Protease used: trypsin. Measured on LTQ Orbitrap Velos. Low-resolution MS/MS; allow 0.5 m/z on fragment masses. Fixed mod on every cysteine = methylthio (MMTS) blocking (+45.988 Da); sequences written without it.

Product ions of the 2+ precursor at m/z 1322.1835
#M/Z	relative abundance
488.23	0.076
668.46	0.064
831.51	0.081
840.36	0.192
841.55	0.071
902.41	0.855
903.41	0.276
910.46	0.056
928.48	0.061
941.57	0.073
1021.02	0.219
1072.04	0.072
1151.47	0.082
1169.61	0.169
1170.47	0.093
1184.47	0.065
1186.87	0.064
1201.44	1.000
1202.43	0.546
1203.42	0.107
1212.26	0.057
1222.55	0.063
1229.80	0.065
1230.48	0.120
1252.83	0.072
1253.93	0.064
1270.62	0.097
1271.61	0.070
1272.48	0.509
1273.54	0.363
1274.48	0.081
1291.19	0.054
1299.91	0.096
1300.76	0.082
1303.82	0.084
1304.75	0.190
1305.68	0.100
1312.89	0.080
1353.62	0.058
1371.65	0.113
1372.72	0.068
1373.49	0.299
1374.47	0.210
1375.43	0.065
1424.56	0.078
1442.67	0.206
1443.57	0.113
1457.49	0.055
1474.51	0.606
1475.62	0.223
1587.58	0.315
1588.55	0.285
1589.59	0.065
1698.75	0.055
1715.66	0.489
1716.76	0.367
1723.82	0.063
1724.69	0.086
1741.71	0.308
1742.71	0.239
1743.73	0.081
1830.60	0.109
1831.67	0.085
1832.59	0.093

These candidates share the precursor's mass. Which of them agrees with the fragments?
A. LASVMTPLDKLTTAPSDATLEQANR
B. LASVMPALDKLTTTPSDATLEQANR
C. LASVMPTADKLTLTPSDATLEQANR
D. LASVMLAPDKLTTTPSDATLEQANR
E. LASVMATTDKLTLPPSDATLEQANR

A

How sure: 0.99
Fragment matches: y4 = 488.23, y7 = 831.51, y8 = 902.41, y8 13C = 903.41, b9-H2O = 910.46, b9 = 928.48, y19 2+ = 1021.02, b11-H2O = 1151.47, b11 = 1169.61, b11 13C = 1170.47, y11-NH3 = 1184.47, y11 = 1201.44, y11 13C = 1202.43, y23 2+ = 1230.48, b12 = 1270.62, b12 13C = 1271.61, y12 = 1272.48, y12 13C = 1273.54, precursor-H2O 2+ = 1312.89, b13-H2O = 1353.62, b13 = 1371.65, b13 13C = 1372.72, y13 = 1373.49, y13 13C = 1374.47, b14-H2O = 1424.56, b14 = 1442.67, b14 13C = 1443.57, y14-NH3 = 1457.49, y14 = 1474.51, y14 13C = 1475.62, y15 = 1587.58, y15 13C = 1588.55, y16-NH3 = 1698.75, y16 = 1715.66, y16 13C = 1716.76, b17-H2O = 1723.82, b17-NH3 = 1724.69, b17 = 1741.71, b17 13C = 1742.71, y17 = 1830.60, y17 13C = 1831.67